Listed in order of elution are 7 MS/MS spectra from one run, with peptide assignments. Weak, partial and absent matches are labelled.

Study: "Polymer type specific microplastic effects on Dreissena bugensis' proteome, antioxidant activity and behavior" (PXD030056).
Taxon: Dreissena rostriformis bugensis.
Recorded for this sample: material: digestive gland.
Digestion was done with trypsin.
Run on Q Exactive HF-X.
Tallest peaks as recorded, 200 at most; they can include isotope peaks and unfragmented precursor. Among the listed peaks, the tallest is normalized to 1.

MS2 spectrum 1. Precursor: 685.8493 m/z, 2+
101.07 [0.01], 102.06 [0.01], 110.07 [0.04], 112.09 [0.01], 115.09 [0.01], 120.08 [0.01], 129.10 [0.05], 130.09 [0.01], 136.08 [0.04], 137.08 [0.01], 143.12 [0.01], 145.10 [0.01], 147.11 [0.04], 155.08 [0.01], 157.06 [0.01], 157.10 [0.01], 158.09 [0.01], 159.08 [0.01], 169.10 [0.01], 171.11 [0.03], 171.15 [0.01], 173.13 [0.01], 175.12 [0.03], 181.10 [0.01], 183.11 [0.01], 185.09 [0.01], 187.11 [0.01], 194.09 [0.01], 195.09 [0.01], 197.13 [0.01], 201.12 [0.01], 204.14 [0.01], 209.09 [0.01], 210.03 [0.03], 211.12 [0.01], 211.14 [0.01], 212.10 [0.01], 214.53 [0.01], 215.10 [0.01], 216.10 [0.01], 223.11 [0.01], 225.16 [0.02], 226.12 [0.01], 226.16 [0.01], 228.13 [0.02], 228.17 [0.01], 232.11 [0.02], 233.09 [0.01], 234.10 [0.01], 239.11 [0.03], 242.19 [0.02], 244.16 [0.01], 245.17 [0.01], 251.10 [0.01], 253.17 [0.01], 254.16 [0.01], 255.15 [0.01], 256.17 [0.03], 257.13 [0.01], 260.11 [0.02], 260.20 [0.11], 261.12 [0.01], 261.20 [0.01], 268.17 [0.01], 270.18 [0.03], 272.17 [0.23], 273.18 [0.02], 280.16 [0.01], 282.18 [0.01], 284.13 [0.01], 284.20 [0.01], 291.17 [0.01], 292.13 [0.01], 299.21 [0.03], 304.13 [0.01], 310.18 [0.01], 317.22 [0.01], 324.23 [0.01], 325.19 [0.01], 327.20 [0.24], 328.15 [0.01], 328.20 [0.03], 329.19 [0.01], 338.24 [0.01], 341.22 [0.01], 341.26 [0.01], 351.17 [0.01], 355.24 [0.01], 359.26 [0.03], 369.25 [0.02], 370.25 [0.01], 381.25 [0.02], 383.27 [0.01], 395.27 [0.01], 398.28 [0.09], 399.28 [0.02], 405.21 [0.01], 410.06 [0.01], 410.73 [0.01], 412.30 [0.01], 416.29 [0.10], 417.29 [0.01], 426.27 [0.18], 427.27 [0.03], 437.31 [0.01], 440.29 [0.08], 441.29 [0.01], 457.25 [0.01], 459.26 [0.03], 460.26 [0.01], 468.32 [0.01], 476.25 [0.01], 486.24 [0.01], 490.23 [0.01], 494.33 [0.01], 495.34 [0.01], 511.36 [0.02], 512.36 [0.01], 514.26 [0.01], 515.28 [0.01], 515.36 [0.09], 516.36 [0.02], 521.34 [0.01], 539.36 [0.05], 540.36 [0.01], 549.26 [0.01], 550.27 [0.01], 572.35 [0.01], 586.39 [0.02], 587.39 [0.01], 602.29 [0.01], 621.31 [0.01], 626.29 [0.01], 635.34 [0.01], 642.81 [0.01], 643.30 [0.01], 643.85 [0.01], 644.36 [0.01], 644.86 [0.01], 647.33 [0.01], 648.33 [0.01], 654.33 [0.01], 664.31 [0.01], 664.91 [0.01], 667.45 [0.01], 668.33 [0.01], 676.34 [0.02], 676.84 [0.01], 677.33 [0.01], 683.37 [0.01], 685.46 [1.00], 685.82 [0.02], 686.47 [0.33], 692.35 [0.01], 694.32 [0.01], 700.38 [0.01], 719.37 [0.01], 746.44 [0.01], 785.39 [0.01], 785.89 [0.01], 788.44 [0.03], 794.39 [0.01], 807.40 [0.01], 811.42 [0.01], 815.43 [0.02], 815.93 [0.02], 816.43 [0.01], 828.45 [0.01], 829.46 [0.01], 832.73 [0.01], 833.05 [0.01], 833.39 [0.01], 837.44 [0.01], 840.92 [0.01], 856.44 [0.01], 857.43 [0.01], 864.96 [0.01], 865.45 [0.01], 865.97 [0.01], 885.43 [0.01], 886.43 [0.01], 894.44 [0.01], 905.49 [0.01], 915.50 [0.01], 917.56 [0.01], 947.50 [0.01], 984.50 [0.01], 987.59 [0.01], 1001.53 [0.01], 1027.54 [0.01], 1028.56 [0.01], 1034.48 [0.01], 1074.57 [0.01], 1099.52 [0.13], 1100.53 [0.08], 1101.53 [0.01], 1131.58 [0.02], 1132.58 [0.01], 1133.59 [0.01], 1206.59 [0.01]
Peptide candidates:
#1 HTGPGILSMANSGK as its M+1 isotope (very likely)
Fragment ions:
* 147.11 = y1
* 204.14 = y2
* 291.17 = y3
* 405.21 = y4
* 476.25 = y5
* 694.32 = y7
* 807.40 = y8
* 1074.57 = y11
* 1131.58 = y12
* 239.11 = b2
* 129.10 = y1-H2O
* 130.09 = y1-NH3
* 187.11 = y2-NH3
* 211.12 = a2
* 676.34 = prec-H2O++
* 110.07 = immonium H
* 676.84 = prec-H2O++ 13C
* 1132.58 = y12 13C
* 1133.59 = y12 13C2

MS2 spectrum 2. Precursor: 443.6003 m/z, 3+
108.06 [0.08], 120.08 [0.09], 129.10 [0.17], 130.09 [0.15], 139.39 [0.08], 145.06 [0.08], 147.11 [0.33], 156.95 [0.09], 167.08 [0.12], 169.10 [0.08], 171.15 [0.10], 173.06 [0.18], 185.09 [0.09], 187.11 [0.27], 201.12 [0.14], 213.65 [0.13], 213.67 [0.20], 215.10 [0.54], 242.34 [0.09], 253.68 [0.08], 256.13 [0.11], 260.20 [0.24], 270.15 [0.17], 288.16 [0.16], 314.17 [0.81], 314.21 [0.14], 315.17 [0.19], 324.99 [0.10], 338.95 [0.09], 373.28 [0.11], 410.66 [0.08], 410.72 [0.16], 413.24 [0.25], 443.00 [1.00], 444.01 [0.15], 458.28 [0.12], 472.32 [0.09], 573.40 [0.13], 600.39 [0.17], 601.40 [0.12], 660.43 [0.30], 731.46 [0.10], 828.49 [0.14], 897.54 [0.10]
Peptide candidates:
#1 VDVVPSASSLIIK as its M+1 isotope (near certain)
Fragment ions:
* 147.11 = y1
* 260.20 = y2
* 373.28 = y3
* 573.40 = y5
* 660.43 = y6
* 731.46 = y7
* 458.28 = y9++
* 215.10 = b2
* 314.17 = b3
* 413.24 = b4
* 129.10 = y1-H2O
* 130.09 = y1-NH3
* 897.54 = y9-H2O
* 187.11 = a2
* 167.08 = PS-H2O internal
* 185.09 = PS internal
* 201.12 = SL internal
* 256.13 = PSA internal
* 270.15 = SSL-H2O internal
* 288.16 = SSL internal
* 314.21 = SLI internal
* 315.17 = b3 13C

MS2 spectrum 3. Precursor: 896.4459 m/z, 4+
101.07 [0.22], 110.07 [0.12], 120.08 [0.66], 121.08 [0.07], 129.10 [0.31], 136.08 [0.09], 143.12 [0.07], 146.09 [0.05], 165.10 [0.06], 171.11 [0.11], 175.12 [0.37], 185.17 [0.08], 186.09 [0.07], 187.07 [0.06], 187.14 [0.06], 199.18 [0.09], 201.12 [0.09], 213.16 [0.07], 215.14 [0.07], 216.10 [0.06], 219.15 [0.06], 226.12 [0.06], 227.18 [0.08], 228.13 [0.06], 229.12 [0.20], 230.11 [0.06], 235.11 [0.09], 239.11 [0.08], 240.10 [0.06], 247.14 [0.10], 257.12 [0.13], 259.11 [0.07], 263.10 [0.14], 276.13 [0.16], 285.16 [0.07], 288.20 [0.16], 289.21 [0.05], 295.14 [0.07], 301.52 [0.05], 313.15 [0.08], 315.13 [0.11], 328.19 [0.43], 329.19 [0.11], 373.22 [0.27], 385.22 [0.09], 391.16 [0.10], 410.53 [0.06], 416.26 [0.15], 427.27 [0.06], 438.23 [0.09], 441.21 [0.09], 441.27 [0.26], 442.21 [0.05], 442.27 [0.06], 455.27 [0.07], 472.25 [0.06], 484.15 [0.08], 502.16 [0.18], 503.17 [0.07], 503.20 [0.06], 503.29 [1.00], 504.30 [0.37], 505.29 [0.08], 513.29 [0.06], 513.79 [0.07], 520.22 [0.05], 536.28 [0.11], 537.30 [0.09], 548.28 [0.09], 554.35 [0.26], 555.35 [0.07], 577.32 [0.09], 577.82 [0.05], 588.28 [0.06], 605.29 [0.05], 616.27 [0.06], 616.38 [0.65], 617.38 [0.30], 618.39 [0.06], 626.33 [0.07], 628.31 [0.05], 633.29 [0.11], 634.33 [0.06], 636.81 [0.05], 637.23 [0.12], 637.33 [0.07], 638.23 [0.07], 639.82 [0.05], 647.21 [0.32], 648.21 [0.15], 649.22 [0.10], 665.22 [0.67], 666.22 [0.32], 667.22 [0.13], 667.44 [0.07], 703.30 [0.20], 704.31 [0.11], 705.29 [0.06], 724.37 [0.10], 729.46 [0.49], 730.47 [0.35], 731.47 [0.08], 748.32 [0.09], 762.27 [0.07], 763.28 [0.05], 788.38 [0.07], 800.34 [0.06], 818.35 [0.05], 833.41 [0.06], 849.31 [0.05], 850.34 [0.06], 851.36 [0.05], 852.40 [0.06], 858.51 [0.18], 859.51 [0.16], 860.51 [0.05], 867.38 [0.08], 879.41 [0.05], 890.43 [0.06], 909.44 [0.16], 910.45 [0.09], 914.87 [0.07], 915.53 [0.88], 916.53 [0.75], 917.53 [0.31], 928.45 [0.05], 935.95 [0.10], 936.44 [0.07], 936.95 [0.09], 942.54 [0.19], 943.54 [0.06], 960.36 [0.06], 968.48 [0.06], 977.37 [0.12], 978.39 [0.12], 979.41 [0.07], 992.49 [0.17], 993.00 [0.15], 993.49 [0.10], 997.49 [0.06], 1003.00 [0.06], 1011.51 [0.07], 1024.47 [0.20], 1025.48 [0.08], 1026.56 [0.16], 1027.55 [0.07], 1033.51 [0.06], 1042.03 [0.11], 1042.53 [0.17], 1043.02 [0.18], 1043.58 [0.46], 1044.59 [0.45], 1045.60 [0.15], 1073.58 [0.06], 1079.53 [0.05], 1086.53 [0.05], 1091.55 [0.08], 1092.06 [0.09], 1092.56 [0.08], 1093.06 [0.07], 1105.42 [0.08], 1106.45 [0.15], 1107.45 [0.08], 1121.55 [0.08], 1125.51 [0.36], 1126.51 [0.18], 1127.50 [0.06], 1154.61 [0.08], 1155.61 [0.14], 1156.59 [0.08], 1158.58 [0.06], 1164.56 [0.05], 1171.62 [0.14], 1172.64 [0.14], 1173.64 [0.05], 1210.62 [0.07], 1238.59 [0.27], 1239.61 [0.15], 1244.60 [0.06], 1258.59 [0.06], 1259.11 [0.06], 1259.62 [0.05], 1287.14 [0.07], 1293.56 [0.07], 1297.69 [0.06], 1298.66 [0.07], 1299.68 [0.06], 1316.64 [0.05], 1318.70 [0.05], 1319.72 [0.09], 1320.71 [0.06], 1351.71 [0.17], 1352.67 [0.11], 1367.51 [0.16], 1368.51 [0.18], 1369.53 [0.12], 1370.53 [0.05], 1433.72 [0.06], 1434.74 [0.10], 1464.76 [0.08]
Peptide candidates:
#1 AVGNIVTGTDDQTQVVLNC(cam)DALSHMPALLYHTK as its M+1 isotope (toss-up)
#2 AVGNIVTGTDDQ(deam)TQVVLNC(cam)DALSHMPALLYHTK (long shot)
#3 AVGN(deam)IVTGTDDQTQVVLNC(cam)DALSHMPALLYHTK (long shot)
#4 AVGNIVTGTDDQTQ(deam)VVLNC(cam)DALSHMPALLYHTK (long shot)
Either deamidation, or the instrument picked a heavier isotope.
Fragment ions under the best match:
* 385.22 = y3
* 548.28 = y4
* 942.54 = y8
* 1073.58 = y9
* 537.30 = y9++
* 1210.62 = y10
* 1297.69 = y11
* 935.95 = y16++
* 992.49 = y17++
* 1042.03 = y18++
* 1091.55 = y19++
* 1155.61 = y20++
* 171.11 = b2
* 228.13 = b3
* 455.27 = b5
* 129.10 = y1-H2O
* 1464.76 = y13-NH3
* 1033.51 = y18-NH3++
* 438.23 = b5-NH3
* 143.12 = a2
* 427.27 = a5
* 101.07 = immonium Q
* 110.07 = immonium H
* 136.08 = immonium Y
* 936.44 = y16++ 13C
* 936.95 = y16++ 13C2
* 943.54 = y8 13C
* 1042.53 = y18++ 13C
* 1092.06 = y19++ 13C
* 1092.56 = y19++ 13C2
* 1093.06 = y19++ 13C3

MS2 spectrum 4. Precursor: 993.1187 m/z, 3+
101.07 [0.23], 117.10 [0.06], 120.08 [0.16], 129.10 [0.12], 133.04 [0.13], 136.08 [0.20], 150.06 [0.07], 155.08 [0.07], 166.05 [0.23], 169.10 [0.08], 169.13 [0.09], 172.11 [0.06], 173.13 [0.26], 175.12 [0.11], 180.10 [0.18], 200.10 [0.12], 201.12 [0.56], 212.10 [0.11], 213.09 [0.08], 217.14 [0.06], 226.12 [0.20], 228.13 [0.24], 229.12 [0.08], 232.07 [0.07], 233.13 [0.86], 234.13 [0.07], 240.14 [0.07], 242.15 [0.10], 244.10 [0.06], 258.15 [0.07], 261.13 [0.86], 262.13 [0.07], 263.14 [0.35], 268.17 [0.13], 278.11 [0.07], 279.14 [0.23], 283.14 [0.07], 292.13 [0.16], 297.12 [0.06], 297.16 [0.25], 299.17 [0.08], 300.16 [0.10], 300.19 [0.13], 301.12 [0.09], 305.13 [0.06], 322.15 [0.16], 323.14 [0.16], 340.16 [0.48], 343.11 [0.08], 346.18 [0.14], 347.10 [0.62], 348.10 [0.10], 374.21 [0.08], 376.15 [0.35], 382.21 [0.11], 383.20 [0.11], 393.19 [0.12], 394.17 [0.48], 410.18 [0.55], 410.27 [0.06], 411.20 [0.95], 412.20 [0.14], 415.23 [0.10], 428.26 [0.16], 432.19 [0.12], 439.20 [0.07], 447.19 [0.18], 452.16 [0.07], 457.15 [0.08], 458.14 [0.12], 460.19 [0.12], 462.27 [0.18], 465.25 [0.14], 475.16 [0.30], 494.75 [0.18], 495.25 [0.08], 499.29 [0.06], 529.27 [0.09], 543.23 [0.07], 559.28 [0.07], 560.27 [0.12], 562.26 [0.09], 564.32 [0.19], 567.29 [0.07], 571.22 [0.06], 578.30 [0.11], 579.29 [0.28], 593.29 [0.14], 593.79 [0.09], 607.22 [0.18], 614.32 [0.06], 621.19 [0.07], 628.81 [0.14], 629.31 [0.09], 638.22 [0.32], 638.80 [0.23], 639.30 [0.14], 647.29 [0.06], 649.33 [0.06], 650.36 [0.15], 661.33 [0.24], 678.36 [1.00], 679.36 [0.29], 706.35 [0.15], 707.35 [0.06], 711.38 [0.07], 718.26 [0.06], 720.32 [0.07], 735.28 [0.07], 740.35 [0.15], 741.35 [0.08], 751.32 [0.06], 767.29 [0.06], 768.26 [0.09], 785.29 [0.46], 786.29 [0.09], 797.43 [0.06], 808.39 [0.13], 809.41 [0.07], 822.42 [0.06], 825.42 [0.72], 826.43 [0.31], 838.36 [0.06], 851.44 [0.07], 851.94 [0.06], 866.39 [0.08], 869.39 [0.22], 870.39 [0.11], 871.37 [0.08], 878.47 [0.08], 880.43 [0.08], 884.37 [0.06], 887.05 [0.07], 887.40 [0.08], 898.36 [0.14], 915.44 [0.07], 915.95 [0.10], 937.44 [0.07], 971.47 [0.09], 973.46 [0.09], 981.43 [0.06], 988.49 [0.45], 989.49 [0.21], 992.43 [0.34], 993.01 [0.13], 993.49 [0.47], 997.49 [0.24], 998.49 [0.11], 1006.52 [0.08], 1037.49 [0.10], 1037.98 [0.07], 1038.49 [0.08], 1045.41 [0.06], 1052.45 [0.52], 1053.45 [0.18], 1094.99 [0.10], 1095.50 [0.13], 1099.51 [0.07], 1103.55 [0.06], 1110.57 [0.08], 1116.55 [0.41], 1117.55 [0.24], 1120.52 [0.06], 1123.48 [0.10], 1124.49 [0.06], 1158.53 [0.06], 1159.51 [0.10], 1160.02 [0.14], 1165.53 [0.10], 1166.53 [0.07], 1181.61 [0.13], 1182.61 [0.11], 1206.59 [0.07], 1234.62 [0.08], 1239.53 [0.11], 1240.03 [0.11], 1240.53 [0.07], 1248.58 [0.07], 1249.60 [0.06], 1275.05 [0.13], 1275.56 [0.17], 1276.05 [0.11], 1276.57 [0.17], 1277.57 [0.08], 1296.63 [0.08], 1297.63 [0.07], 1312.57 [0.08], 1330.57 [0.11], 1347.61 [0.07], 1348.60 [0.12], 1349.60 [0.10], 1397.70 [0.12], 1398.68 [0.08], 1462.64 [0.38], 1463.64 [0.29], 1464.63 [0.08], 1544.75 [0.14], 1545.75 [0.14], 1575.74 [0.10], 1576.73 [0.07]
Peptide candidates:
#1 SLVQAC(cam)EDEDADVFTDAIKEYDSISR as its M+1 isotope (near certain)
Fragment ions:
* 175.12 = y1
* 462.27 = y4
* 740.35 = y6
* 869.39 = y7
* 997.49 = y8
* 1110.57 = y9
* 1181.61 = y10
* 1296.63 = y11
* 1397.70 = y12
* 1544.75 = y13
* 822.42 = y14++
* 915.44 = y16++
* 1037.49 = y18++
* 1094.99 = y19++
* 1159.51 = y20++
* 1239.53 = y21++
* 1275.05 = y22++
* 201.12 = b2
* 300.19 = b3
* 428.26 = b4
* 499.29 = b5
* 559.28 = y5-H2O
* 560.27 = y5-NH3
* 1330.57 = y23-NH3++
* 173.13 = a2
* 101.07 = immonium Q
* 120.08 = immonium F
* 133.04 = immonium C(cam)
* 136.08 = immonium Y
* 741.35 = y6 13C
* 870.39 = y7 13C
* 915.95 = y16++ 13C
* 998.49 = y8 13C
* 1037.98 = y18++ 13C
* 1038.49 = y18++ 13C2
* 1095.50 = y19++ 13C
* 1160.02 = y20++ 13C
* 1182.61 = y10 13C
* 1240.03 = y21++ 13C
* 1240.53 = y21++ 13C2
* 1297.63 = y11 13C
* 1545.75 = y13 13C

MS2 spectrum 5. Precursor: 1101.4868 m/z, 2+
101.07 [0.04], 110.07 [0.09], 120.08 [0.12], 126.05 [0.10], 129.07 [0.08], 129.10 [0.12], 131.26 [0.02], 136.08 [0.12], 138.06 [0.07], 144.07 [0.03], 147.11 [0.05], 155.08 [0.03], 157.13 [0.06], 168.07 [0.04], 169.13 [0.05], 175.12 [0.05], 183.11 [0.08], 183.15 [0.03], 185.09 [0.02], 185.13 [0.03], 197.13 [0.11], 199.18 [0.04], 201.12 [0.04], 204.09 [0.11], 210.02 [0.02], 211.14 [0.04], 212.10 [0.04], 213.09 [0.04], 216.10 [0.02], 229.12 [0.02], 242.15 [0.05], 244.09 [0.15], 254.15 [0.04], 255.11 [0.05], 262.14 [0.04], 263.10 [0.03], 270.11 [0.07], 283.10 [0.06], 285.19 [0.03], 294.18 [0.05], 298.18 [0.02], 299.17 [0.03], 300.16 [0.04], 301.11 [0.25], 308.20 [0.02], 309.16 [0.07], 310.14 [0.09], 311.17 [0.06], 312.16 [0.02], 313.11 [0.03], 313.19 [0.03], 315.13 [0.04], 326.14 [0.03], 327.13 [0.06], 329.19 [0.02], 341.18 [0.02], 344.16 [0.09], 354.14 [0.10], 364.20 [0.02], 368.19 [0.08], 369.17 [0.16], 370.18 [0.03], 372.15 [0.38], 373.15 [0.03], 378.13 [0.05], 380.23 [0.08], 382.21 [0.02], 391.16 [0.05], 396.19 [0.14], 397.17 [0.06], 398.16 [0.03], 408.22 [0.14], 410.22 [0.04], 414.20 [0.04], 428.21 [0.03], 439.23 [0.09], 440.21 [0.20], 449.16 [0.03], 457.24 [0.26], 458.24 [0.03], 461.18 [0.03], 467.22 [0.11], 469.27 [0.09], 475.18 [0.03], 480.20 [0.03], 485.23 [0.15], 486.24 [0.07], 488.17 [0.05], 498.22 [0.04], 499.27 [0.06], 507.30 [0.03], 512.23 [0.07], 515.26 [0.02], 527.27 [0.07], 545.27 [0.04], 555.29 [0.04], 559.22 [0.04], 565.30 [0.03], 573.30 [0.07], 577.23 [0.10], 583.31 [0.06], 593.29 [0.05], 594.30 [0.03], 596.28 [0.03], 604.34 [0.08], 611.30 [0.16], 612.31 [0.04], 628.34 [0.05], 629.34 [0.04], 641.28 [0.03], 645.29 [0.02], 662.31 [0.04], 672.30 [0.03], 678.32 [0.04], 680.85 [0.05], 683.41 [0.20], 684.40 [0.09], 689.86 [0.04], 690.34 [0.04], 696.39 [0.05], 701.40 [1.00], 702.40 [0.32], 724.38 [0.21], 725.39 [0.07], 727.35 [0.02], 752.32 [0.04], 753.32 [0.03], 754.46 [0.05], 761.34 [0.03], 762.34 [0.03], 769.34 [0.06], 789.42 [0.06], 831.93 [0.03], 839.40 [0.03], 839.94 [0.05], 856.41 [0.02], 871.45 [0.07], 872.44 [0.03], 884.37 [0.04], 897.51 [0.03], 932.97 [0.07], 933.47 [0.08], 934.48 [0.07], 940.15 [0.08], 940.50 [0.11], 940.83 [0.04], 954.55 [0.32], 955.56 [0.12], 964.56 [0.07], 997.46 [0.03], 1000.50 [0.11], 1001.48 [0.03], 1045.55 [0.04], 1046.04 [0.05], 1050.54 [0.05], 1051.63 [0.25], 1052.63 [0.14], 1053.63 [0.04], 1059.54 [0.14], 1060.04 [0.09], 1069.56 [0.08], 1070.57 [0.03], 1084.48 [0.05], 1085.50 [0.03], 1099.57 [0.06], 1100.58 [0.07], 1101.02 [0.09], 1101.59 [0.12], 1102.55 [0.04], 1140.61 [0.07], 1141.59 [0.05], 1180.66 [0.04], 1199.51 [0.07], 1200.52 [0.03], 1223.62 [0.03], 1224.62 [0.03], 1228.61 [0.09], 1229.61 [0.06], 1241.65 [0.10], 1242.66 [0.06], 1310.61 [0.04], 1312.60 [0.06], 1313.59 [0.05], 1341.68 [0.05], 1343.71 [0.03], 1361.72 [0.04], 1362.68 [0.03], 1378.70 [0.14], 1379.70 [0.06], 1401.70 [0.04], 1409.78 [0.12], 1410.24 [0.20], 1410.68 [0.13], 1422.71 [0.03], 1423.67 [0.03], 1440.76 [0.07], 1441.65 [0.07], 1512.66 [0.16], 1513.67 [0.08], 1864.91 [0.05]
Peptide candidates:
#1 GAFDDAIAELDSLDQESYKD (very likely)
Precursor mass error: -2.6 ppm
Fragment ions:
* 262.14 = y2
* 512.23 = y4
* 641.28 = y5
* 769.34 = y6
* 884.37 = y7
* 997.46 = y8
* 1084.48 = y9
* 1199.51 = y10
* 1312.60 = y11
* 1441.65 = y12
* 1512.66 = y13
* 129.07 = b2
* 391.16 = b4
* 577.23 = b6
* 761.34 = b8
* 752.32 = y6-NH3
* 488.17 = b5-H2O
* 559.22 = b6-H2O
* 672.30 = b7-H2O
* 101.07 = a2
* 120.08 = immonium F
* 136.08 = immonium Y
* 753.32 = y6-NH3 13C
* 762.34 = b8 13C
* 1200.52 = y10 13C
* 1313.59 = y11 13C
* 1513.67 = y13 13C

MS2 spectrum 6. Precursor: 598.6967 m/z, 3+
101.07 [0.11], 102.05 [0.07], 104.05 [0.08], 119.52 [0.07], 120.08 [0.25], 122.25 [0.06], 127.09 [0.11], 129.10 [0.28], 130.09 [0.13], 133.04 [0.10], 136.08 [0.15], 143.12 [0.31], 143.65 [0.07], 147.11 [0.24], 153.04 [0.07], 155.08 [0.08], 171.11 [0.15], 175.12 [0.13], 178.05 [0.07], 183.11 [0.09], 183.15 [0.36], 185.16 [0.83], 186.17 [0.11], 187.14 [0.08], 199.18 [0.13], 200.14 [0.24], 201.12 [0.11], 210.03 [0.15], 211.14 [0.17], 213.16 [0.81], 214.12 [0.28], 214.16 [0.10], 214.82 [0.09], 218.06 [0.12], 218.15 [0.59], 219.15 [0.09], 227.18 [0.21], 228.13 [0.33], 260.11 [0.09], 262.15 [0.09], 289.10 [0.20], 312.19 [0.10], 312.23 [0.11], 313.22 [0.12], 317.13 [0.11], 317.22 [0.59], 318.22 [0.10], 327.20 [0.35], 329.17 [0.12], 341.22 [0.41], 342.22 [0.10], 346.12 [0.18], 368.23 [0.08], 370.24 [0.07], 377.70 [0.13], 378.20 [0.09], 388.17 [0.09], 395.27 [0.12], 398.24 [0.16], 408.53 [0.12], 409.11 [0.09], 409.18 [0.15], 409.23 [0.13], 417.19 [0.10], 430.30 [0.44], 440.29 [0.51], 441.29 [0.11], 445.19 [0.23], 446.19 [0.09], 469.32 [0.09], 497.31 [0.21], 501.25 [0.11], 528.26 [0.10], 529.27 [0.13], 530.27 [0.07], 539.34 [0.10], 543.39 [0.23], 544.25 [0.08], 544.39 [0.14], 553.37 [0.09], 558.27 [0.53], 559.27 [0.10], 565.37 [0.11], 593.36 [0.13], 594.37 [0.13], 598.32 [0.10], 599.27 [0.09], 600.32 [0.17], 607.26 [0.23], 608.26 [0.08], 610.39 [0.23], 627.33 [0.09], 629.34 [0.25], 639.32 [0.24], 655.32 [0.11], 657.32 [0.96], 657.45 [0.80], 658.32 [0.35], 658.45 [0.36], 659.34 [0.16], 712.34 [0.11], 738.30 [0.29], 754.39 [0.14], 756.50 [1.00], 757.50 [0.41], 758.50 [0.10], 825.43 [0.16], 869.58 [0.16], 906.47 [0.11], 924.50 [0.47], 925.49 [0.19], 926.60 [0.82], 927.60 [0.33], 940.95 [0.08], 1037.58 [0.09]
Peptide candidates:
#1 VLVC(cam)GAGPIGLVNLLVAK as its M+1 isotope (near certain)
Fragment ions:
* 147.11 = y1
* 218.15 = y2
* 317.22 = y3
* 430.30 = y4
* 543.39 = y5
* 756.50 = y7
* 869.58 = y8
* 926.60 = y9
* 213.16 = b2
* 312.23 = b3
* 600.32 = b6
* 754.39 = b8
* 924.50 = b10
* 1037.58 = b11
* 129.10 = y1-H2O
* 130.09 = y1-NH3
* 200.14 = y2-H2O
* 201.12 = y2-NH3
* 370.24 = y7-NH3++
* 639.32 = b7-H2O
* 185.16 = a2
* 289.10 = C(cam)GA internal
* 317.13 = VC(cam)G internal
* 327.20 = LVN internal
* 341.22 = NLL internal
* 346.12 = C(cam)GAG internal
* 388.17 = VC(cam)GA internal
* 440.29 = LVNL internal
* 133.04 = immonium C(cam)
* 186.17 = a2 13C
* 214.16 = b2 13C
* 219.15 = y2 13C
* 318.22 = y3 13C
* 342.22 = NLL internal 13C
* 441.29 = LVNL internal 13C
* 544.39 = y5 13C
* 757.50 = y7 13C
* 758.50 = y7 13C2
* 927.60 = y9 13C

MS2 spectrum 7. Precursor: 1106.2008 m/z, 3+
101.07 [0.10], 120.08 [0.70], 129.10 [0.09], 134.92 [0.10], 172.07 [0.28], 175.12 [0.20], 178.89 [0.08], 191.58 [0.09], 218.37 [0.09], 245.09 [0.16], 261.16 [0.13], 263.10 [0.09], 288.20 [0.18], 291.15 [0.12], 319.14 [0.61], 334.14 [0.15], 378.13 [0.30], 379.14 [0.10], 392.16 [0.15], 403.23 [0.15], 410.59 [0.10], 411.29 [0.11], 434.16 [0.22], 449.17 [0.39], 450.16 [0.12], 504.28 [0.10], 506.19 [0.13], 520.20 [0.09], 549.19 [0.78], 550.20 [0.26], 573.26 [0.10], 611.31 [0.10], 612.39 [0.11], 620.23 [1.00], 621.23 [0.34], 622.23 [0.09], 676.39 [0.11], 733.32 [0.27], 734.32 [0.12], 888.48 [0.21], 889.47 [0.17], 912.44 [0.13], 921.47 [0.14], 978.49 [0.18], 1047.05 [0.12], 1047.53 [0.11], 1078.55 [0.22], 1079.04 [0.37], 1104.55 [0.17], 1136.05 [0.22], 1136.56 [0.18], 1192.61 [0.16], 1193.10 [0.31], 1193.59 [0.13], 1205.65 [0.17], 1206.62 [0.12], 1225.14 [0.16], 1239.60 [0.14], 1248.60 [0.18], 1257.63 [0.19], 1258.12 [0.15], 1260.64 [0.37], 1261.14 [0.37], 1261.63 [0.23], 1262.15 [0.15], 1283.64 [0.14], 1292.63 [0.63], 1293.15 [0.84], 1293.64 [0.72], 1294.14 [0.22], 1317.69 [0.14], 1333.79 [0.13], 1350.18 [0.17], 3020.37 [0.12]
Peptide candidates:
#1 (carb)-GAFDDAIAELDSLDQESYKDSTLIM(ox)QLLR (very likely)
Precursor mass error: -0.3 ppm
Fragment ions:
* 175.12 = y1
* 288.20 = y2
* 676.39 = y5
* 1205.65 = y10
* 978.49 = y16++
* 1078.55 = y18++
* 1136.05 = y19++
* 1192.61 = y20++
* 1292.63 = y22++
* 172.07 = b2
* 319.14 = b3
* 434.16 = b4
* 549.19 = b5
* 620.23 = b6
* 733.32 = b7
* 1248.60 = y21-NH3++
* 1283.64 = y22-H2O++
* 291.15 = a3
* 263.10 = FD internal
* 334.14 = AFD internal
* 378.13 = FDD internal
* 449.17 = AFDD internal
* 101.07 = immonium Q
* 120.08 = immonium F
* 379.14 = FDD internal 13C
* 550.20 = b5 13C
* 621.23 = b6 13C
* 734.32 = b7 13C
* 1079.04 = y18++ 13C
* 1136.56 = y19++ 13C
* 1193.10 = y20++ 13C